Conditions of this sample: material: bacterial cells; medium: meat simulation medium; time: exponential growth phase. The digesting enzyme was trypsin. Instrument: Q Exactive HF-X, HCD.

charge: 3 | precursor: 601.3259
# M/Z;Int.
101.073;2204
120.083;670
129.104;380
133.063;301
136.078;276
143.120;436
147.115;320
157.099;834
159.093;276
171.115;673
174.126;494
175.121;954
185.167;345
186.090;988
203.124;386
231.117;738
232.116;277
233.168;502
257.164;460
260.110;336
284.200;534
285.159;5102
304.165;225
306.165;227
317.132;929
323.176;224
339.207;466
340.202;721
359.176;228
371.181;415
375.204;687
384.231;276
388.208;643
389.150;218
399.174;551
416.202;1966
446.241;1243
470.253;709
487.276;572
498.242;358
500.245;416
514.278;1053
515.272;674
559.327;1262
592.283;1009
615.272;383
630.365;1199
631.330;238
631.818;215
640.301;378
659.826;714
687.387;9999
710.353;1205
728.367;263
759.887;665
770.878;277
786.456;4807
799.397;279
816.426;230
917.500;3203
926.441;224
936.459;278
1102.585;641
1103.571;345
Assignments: 175.121 is y1, 500.245 is y4, 615.272 is y5, 799.397 is y7, 936.459 is y8, 659.826 is y12^2+, 710.353 is y13^2+, 759.887 is y14^2+, 816.426 is y15^2+, 171.115 is b2, 284.200 is b3, 143.120 is a2
Best hit: VAIVTGPVEHAIN[+0.9840]GMHR, probability 0.90
Modifications: deamidation on N13
Elemental formula: C78H128N24O23S
Monoisotopic mass: 1800.9305 Da
Precursor mass error: +14.1 ppm